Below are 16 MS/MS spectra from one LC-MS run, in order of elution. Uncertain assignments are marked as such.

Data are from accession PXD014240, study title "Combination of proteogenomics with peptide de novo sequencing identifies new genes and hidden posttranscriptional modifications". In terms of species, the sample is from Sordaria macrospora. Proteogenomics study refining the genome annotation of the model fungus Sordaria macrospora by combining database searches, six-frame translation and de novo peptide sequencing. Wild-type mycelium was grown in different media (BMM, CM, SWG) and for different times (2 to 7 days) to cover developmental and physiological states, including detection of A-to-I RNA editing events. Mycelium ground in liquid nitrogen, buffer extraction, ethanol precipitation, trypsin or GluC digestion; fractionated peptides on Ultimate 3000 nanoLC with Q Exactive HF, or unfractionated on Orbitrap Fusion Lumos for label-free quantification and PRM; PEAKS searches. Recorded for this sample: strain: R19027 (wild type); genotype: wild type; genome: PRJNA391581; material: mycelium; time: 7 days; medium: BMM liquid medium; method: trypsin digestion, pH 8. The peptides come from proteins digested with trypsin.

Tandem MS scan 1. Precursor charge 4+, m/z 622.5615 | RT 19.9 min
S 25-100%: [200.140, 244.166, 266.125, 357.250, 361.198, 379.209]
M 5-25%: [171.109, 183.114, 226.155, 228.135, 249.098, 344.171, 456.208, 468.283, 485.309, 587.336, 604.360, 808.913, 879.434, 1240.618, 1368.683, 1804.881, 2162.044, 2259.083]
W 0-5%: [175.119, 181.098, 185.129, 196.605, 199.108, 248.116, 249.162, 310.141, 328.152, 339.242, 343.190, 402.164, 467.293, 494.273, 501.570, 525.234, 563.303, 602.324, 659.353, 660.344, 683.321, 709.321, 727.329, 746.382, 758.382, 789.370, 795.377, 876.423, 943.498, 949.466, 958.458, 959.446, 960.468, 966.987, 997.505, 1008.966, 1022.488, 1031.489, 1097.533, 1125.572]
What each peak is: nothing assigned
Possible identities: no confident match
Neutral mass: 2486.217 Da

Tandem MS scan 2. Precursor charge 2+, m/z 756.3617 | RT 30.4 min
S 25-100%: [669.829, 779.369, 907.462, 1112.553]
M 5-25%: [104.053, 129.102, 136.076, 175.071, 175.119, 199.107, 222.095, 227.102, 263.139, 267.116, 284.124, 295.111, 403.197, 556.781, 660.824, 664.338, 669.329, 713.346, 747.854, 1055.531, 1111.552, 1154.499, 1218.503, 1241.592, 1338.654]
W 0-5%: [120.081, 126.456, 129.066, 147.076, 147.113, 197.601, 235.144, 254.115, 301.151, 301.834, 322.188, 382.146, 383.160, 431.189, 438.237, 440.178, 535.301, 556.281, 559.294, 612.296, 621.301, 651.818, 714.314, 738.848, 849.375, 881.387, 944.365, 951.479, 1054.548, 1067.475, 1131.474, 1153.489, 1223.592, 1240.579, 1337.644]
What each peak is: imm(F) at 120.081 | a2 at 147.076 | b2 at 175.071 | y1 at 175.119 | b3-H2O at 254.115 | internal PEG at 284.124 | y2 at 322.188 | b4-H2O at 383.160 | internal PEGF at 431.189 | b5-H2O at 440.178 | y4 at 535.301 | y9^2 at 556.281 | y10-NH3^2 at 612.296 | y11-NH3^2 at 660.824 | y5 at 664.338 | y11^2 at 669.329 | precursor-NH3^2 at 747.854 | y6 at 779.369 | y7 at 907.462 | y9 at 1111.552 | y10 at 1240.579 | y11 at 1337.644
Possible identities:
- SSPEGFKDENVFR (confidence 0.99)
Intensity explained: 30%
Taxon: Sordaria macrospora
Neutral mass: 1510.709 Da
Specificity: one end was not made by the enzyme

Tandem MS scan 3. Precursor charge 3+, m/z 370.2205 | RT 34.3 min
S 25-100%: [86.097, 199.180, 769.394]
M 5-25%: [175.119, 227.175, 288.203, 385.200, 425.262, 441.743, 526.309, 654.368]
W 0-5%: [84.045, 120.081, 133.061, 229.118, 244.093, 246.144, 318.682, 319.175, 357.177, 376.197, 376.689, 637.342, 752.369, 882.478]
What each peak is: imm(Q-NH3) at 84.045 | imm(L/I) at 86.097 | y1 at 175.119 | a2 at 199.180 | b2 at 227.175 | internal LD at 229.118 | internal DQ at 244.093 | y2 at 288.203 | y5-H2O^2 at 318.682 | y5-NH3^2 at 319.175 | internal LDQ at 357.177 | y6-H2O^2 at 376.197 | y6-NH3^2 at 376.689 | y6^2 at 385.200 | y3 at 425.262 | y7^2 at 441.743 | y4 at 526.309 | y5-NH3 at 637.342 | y5 at 654.368 | y6-NH3 at 752.369 | y6 at 769.394 | y7 at 882.478
Possible identities:
- IILDQTHIR (confidence 0.45)
- IIDLQTHIR (confidence 0.25)
These differ by one swap of neighbours.
Neutral mass: 1107.640 Da

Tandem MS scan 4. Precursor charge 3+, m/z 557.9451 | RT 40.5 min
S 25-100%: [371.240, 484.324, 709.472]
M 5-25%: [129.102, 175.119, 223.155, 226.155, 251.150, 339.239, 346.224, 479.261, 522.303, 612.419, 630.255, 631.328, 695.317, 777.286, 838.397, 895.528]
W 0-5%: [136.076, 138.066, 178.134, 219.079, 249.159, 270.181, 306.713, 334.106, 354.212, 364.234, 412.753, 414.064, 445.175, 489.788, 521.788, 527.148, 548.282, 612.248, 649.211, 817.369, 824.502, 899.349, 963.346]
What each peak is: y1 at 175.119 | internal M(+15.99)A at 219.079 | a2 at 223.155 | internal PK at 226.155 | b2 at 251.150 | y5^2 at 306.713 | internal M(+15.99)AD at 334.106 | internal PKL at 339.239 | b3-H2O at 346.224 | y3-NH3 at 354.212 | b3 at 364.234 | y3 at 371.240 | y7^2 at 412.753 | internal DC(+47.98)M(+15.99) at 414.064 | b4 at 479.261 | y4 at 484.324 | y9-CH4SO^2 at 489.788 | y9^2 at 521.788 | internal LDC(+47.98)M(+15.99) at 527.148 | b5-H2O at 612.248 | y5 at 612.419 | b5 at 630.255 | y6 at 709.472 | b6 at 777.286 | y7 at 824.502 | y8 at 895.528 | b8 at 963.346
Possible identities:
- HILDC(+47.98)M(+15.99)ADPKLPVR (confidence 0.90)
Intensity explained: 79%
Taxon: Sordaria macrospora
Neutral mass: 1670.813 Da

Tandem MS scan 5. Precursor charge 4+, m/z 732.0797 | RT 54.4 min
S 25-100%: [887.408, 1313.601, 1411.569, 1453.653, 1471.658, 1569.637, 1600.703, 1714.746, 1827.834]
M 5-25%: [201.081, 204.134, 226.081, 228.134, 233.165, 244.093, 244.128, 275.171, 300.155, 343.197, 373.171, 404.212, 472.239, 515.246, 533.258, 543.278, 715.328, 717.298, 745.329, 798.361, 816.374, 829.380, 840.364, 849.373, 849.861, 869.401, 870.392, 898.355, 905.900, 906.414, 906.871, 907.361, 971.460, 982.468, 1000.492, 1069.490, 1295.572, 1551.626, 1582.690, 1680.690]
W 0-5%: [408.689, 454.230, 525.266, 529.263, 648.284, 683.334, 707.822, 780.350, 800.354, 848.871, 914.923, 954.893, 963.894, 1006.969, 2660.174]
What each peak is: y2 at 204.134 | internal NE-H2O at 226.081 | internal LN at 228.134 | internal NE at 244.093 | b3 at 244.128 | y3 at 275.171 | internal AEV at 300.155 | internal SAAL at 343.197 | b4 at 373.171 | y4 at 404.212 | y8-H3PO4^2 at 408.689 | b5-H2O at 454.230 | b5 at 472.239 | y5-H2O at 515.246 | b6-H2O at 525.266 | y5 at 533.258 | b6 at 543.278 | y6 at 648.284 | y13-H3PO4^2 at 707.822 | y7-H3PO4 at 717.298 | b8 at 745.329 | b9-H2O at 798.361 | b9 at 816.374 | b10-H2O at 869.401 | b10 at 887.408 | y16-NH3^2 at 898.355 | y16^2 at 906.871 | y17-NH3^2 at 954.893 | b11 at 1000.492 | y12-H3PO4 at 1313.601 | y12 at 1411.569 | y14-H3PO4 at 1471.658 | y14-H2O at 1551.626 | y14 at 1569.637 | y15-H3PO4 at 1600.703 | y16-H3PO4 at 1714.746 | y17-H3PO4 at 1827.834
Possible identities:
- TAAEVADSAALLNEGTPEDRVS(+79.97)DEEAGK (confidence 0.90)
Intensity explained: 76%
Taxon: Sordaria macrospora
Neutral mass: 2924.290 Da

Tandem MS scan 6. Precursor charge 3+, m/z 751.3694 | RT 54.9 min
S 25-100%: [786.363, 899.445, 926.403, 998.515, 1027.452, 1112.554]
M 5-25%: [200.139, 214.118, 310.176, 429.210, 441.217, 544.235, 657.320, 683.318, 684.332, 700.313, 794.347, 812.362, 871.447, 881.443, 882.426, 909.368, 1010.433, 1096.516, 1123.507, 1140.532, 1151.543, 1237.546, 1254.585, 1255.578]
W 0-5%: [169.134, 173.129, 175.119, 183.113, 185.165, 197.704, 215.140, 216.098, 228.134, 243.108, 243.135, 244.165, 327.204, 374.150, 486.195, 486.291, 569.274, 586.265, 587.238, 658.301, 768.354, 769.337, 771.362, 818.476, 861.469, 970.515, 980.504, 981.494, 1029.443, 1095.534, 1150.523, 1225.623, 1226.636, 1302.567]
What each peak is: internal NI-CO at 200.139 | internal VN at 214.118 | internal IT at 215.140 | internal TN at 216.098 | internal NI at 228.134 | internal NQ at 243.108 | internal LE at 243.135 | y2 at 310.176 | internal LVN at 327.204 | internal NQM at 374.150 | b4 at 429.210 | y3 at 441.217 | internal NENQ at 486.195 | b5 at 544.235 | y4 at 569.274 | b6 at 657.320 | y5 at 683.318 | b7-H2O at 768.354 | b7-NH3 at 769.337 | b7 at 786.363 | y6-H2O at 794.347 | y6 at 812.362 | a8 at 871.447 | b8-H2O at 881.443 | b8-NH3 at 882.426 | b8 at 899.445 | y7-NH3 at 909.368 | y7 at 926.403 | a9 at 970.515 | b9-H2O at 980.504 | b9-NH3 at 981.494 | b9 at 998.515 | y8-NH3 at 1010.433 | y8 at 1027.452 | b10-NH3 at 1095.534 | b10 at 1112.554 | y9-NH3 at 1123.507 | y9 at 1140.532 | y10-NH3 at 1237.546 | y10 at 1254.585
Possible identities:
- KGQN(+0.98)DLELVNITNENQMYK (confidence 0.80)
- KGQ(+0.98)NDLELVNITNENQMYK (confidence 0.20)
Too few site-determining ions to place the modification firmly.
Taxon: Sordaria macrospora
Neutral mass: 2251.086 Da

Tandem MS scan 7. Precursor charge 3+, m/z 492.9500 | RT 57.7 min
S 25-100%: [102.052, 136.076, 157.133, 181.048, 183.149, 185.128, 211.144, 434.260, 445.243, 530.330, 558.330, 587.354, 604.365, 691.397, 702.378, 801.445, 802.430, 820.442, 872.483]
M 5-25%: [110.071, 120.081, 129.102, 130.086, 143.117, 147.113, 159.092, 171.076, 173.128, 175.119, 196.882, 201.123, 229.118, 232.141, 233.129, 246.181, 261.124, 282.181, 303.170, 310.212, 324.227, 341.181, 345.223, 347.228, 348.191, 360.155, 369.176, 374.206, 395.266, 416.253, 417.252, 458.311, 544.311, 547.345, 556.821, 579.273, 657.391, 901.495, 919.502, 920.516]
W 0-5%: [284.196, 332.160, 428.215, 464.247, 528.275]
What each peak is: y1-H2O at 129.102 | y1-NH3 at 130.086 | imm(Y) at 136.076 | y1 at 147.113 | a2 at 157.133 | internal IS-CO at 173.128 | internal PI-CO at 183.149 | b2 at 185.128 | internal IS at 201.123 | internal PI at 211.144 | internal VE at 229.118 | internal YP-CO at 233.129 | y2 at 246.181 | internal YP at 261.124 | internal PIV at 310.212 | internal AYP at 332.160 | y3 at 347.228 | b3 at 348.191 | internal YPI at 374.206 | y4-H2O at 416.253 | a4 at 417.252 | y4 at 434.260 | b4 at 445.243 | a5 at 530.330 | y5 at 547.345 | b5 at 558.330 | y6 at 604.365 | b6 at 657.391 | y7 at 691.397 | y8-H2O at 802.430 | y8 at 820.442 | y9-H2O at 901.495 | y9 at 919.502
Possible identities:
- LAYPIVESGISTVK (confidence 0.99)
Intensity explained: 64%
Taxon: Sordaria macrospora
Neutral mass: 1475.828 Da
Specificity: one end was not made by the enzyme

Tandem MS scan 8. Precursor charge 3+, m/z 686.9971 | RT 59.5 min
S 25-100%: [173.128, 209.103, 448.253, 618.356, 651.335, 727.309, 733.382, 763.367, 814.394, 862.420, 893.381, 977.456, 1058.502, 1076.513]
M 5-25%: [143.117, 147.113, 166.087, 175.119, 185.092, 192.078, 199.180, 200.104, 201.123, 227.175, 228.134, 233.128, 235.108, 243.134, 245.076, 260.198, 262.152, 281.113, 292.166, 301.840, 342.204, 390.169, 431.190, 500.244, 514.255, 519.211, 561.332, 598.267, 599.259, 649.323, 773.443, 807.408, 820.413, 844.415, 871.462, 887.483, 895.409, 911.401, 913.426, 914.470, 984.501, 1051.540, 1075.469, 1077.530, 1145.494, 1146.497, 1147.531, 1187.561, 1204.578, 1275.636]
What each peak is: y1 at 166.087 | b2 at 209.103 | y2 at 281.113 | internal PYE at 390.169 | internal PYEE at 519.211 | b5 at 598.267 | y5 at 651.335 | b6 at 727.309 | y6 at 814.394 | b8-H2O at 893.381 | b8 at 911.401 | y8 at 984.501 | b10 at 1145.494 | b10 iso1 at 1146.497
Possible identities:
- AHPYEEPSYAVYKLEDF as its M+1 isotope (confidence 0.90)
Intensity explained: 27%
Taxon: Sordaria macrospora
Neutral mass: 2057.969 Da (M+1 peak)

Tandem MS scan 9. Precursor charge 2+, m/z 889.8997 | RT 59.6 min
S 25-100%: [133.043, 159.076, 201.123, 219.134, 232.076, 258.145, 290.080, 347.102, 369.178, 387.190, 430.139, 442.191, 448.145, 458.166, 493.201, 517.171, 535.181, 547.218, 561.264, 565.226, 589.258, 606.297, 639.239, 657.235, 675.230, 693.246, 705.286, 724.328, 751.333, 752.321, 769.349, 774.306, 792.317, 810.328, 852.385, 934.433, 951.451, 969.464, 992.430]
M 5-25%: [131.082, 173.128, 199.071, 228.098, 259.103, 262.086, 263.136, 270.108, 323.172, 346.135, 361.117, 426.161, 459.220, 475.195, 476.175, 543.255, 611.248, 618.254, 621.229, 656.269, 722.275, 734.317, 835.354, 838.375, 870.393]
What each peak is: internal SA-CO at 131.082 | imm(C(cam)) at 133.043 | internal SA at 159.076 | a2 at 173.128 | b2 at 201.123 | y2 at 219.134 | internal AC(+57.02) at 232.076 | y3-H2O at 258.145 | internal SGN at 259.103 | internal C(+57.02)E-CO at 262.086 | internal C(+57.02)E at 290.080 | internal SSGN at 346.135 | internal C(+57.02)EG at 347.102 | internal AC(+57.02)E at 361.117 | y4-H2O at 387.190 | b5-NH3 at 442.191 | internal SAC(+57.02)E at 448.145 | b5 at 459.220 | y5-H2O at 547.218 | y5 at 565.226 | b6-NH3 at 589.258 | y6-H2O at 618.254 | y7-H2O at 705.286 | b7-H2O at 751.333 | b7-NH3 at 752.321 | b7 at 769.349 | y8-H2O at 792.317 | y8 at 810.328 | b8-H2O at 852.385 | b8 at 870.393 | b9-H2O at 951.451 | b9 at 969.464 | y10-H2O at 992.430
Possible identities:
- LSSGNFYTVSSAC(+57.02)EGTV (confidence 0.99)
Intensity explained: 61%
Taxon: Sordaria macrospora
Neutral mass: 1777.785 Da
Specificity: one end was not made by the enzyme

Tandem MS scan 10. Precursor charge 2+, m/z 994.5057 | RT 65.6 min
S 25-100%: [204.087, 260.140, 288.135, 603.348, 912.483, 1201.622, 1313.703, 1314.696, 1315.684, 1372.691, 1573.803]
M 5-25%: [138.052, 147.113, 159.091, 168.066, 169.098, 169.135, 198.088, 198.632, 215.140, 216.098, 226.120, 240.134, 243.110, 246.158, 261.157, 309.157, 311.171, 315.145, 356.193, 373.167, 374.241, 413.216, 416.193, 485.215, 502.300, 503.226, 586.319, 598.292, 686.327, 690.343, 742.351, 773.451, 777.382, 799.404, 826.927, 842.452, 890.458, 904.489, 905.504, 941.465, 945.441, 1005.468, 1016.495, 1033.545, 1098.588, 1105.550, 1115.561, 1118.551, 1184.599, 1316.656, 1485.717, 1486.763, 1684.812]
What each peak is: y1 at 147.113 | imm(W) at 159.091 | internal PA at 169.098 | internal QS-H2O at 198.088 | internal IT at 215.140 | internal QS at 216.098 | a2 at 260.140 | y2 at 261.157 | b2 at 288.135 | internal WQ at 315.145 | internal QLN at 356.193 | y3 at 374.241 | b3 at 416.193 | b4-H2O at 485.215 | y4 at 502.300 | b4 at 503.226 | y5-NH3 at 586.319 | b5-H2O at 598.292 | y5 at 603.348 | y7 at 773.451 | y8 at 904.489 | y9 at 1033.545 | y11-NH3 at 1184.599 | y11 at 1201.622 | y12 at 1315.684 | y13 at 1372.691
Possible identities:
- TWQSIGNPAEMGITQLNK (confidence 0.90)
Intensity explained: 53%
Taxon: Sordaria macrospora
Neutral mass: 1986.997 Da
Specificity: one end was not made by the enzyme

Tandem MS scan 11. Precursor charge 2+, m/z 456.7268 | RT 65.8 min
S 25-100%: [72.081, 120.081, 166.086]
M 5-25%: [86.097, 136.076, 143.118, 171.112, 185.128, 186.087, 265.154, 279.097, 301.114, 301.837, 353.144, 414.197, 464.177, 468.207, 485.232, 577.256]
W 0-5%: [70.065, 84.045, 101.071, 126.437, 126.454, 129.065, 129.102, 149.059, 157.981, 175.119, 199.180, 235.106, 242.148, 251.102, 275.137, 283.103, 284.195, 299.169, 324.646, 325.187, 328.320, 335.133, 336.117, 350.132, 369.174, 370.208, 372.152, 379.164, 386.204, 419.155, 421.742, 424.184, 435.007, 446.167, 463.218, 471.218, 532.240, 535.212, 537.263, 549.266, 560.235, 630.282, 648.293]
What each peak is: imm(V) at 72.081 | imm(Q-NH3) at 84.045 | imm(L/I) at 86.097 | imm(Q) at 101.071 | imm(F) at 120.081 | imm(Y) at 136.076 | internal AV-CO at 143.118 | y1 at 166.086 | internal AV at 171.112 | internal IA at 185.128 | internal GQ at 186.087 | internal QI at 242.148 | a2 at 251.102 | y2 at 265.154 | b2 at 279.097 | internal IAV at 284.195 | internal GQI at 299.169 | internal DGQ at 301.114 | b3 at 336.117 | internal GQIA at 370.208 | internal DGQI at 414.197 | b4-H2O at 446.167 | b4 at 464.177 | a5 at 549.266 | b5-NH3 at 560.235 | b5 at 577.256 | b6-H2O at 630.282 | b6 at 648.293
Possible identities:
- YDGQIAVF (confidence 0.98)
Intensity explained: 85%
Taxon: Sordaria macrospora
Neutral mass: 911.439 Da
Specificity: one end was not made by the enzyme

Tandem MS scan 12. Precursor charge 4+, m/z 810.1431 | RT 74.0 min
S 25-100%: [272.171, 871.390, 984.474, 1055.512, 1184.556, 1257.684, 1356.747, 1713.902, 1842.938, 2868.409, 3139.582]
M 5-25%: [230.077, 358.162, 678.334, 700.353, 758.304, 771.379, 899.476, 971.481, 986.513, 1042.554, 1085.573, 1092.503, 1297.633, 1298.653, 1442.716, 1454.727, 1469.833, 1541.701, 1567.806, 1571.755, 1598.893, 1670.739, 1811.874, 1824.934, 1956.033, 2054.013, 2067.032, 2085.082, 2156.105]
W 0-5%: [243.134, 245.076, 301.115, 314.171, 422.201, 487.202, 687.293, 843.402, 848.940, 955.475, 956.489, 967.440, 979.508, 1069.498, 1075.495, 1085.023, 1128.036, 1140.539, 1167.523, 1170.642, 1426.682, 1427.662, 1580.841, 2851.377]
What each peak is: b2 at 230.077 | internal EL at 243.134 | internal ED at 245.076 | y2 at 272.171 | b3 at 301.115 | internal LAE at 314.171 | internal LED at 358.162 | y6^2 at 422.201 | internal ELED at 487.202 | y11^2 at 678.334 | y5 at 687.293 | b7 at 758.304 | y6 at 843.402 | y14^2 at 848.940 | b8 at 871.390 | b9-NH3 at 967.440 | b9 at 984.474 | y9-H3PO4 at 1042.554 | b10 at 1055.512 | y8 at 1069.498 | b20^2 at 1085.023 | y9 at 1140.539 | b11-NH3 at 1167.523 | y10-H3PO4 at 1170.642 | b11 at 1184.556 | y11-H3PO4 at 1257.684 | b12 at 1297.633 | y12-H3PO4 at 1356.747 | b13 at 1426.682 | y12 at 1454.727 | y13-H3PO4 at 1469.833 | b14 at 1541.701 | y13 at 1567.806 | y14-H3PO4 at 1598.893 | b15 at 1670.739 | y15-H3PO4 at 1713.902 | y15 at 1811.874 | y16-H3PO4 at 1842.938 | y17-H3PO4 at 1956.033 | y17 at 2054.013 | y18-H3PO4 at 2085.082 | y19-H3PO4 at 2156.105 | b26-H3PO4 at 2868.409
Possible identities:
- NDAADRDILAELEDELVSKAPERPHT(+79.97)PR (confidence 0.98)
Intensity explained: 84%
Taxon: Sordaria macrospora
Neutral mass: 3236.543 Da

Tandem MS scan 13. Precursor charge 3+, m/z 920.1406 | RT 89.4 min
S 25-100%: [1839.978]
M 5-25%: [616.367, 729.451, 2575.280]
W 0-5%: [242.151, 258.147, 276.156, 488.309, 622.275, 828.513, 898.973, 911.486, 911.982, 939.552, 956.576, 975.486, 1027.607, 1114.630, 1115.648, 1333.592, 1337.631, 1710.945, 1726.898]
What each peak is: b3 at 242.151 | y2-H2O at 258.147 | y2 at 276.156 | y4 at 488.309 | y6 at 616.367 | y7 at 729.451 | y8 at 828.513 | y9-NH3 at 939.552 | y9 at 956.576 | y10 at 1027.607 | y11 at 1114.630
Possible identities:
- AIGGNFLFSHLEDDQSAQVLGALVEK (confidence 0.90)
Intensity explained: 17%
Neutral mass: 2757.400 Da

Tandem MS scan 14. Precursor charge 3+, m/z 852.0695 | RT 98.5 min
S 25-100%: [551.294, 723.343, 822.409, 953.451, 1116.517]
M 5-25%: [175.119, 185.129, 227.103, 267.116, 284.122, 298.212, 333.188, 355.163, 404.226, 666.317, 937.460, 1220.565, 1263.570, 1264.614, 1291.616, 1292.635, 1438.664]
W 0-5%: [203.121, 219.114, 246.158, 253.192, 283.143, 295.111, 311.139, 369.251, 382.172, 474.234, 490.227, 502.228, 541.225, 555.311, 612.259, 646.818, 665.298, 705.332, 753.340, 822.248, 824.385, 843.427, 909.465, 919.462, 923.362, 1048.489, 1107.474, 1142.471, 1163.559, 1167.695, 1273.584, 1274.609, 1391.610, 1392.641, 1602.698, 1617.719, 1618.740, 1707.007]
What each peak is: y1 at 175.119 | b2 at 185.129 | internal AF at 219.114 | internal PE at 227.103 | y2 at 246.158 | internal YM-CO at 267.116 | internal FY-CO at 283.143 | internal PEG at 284.122 | internal YM at 295.111 | b3 at 298.212 | internal FY at 311.139 | y3 at 333.188 | internal PEGA at 355.163 | b4 at 369.251 | y4 at 404.226 | internal PEGAF at 502.228 | y5 at 551.294 | b6 at 555.311 | y6 at 666.317 | y7-H2O at 705.332 | y7 at 723.343 | y8 at 822.409 | b9 at 824.385 | a10 at 909.465 | b10-H2O at 919.462 | b10 at 937.460 | y9 at 953.451 | y10 at 1116.517 | b12 at 1163.559 | b13 at 1220.565 | y11 at 1263.570 | b14 at 1291.616 | b15 at 1438.664 | y15 at 1617.719
Possible identities:
- AILAGEGD(-18.01)DLPEGAFYMVGDFASAR (confidence 0.45)
- AILAGEGDD(-18.01)LPEGAFYMVGDFASAR (confidence 0.45)
Too few site-determining ions to place the modification firmly.
Taxon: Sordaria macrospora
Neutral mass: 2553.187 Da

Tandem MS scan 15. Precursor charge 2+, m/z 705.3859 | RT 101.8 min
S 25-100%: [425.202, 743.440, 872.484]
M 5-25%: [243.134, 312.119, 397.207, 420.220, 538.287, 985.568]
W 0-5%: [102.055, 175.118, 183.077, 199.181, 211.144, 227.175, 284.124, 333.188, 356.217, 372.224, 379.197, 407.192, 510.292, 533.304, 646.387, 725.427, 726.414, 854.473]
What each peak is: imm(E) at 102.055 | y1 at 175.118 | b2 at 183.077 | internal LL-CO at 199.181 | internal PL at 211.144 | internal LL at 227.175 | internal EL at 243.134 | a3 at 284.124 | b3 at 312.119 | y3 at 333.188 | internal ELL at 356.217 | y7^2 at 372.224 | a4 at 397.207 | b4-H2O at 407.192 | y4 at 420.220 | b4 at 425.202 | a5 at 510.292 | y5 at 533.304 | b5 at 538.287 | y6 at 646.387 | y7-H2O at 725.427 | y7-NH3 at 726.414 | y7 at 743.440 | y8-H2O at 854.473 | y8 at 872.484 | y9 at 985.568
Possible identities:
- (-18.01)-EAELLEPLLSSAR (confidence 0.75)
Neutral mass: 1408.757 Da

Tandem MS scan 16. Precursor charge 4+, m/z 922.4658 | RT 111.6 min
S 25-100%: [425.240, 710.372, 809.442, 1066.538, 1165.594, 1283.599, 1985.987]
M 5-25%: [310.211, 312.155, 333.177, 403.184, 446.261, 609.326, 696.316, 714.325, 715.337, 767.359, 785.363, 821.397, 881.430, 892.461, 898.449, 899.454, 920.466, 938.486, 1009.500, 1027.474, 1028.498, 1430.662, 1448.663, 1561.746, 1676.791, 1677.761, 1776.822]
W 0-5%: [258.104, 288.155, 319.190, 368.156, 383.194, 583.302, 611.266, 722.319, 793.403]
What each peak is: b3 at 288.155 | internal PLV at 310.211 | internal PDV at 312.155 | y3 at 333.177 | b4 at 403.184 | internal PLVD at 425.240 | y4 at 446.261 | y11^2 at 583.302 | y5 at 609.326 | b7-H2O at 696.316 | y6 at 710.372 | b7 at 714.325 | b8-H2O at 767.359 | b8 at 785.363 | y7 at 809.442 | b9 at 898.449 | y8-H2O at 920.466 | y8 at 938.486 | y9 at 1009.500 | b10 at 1027.474 | y10 at 1066.538 | y11 at 1165.594 | b12 at 1283.599 | b13 at 1430.662 | y14 at 1448.663 | y15 at 1561.746 | y16 at 1676.791 | y19 at 1985.987
Possible identities:
- SLSDPDVAIEQQFISAPLVDIN(-17.03)GEVGAEVTYLGEK (confidence 0.70)
Neutral mass: 3685.834 Da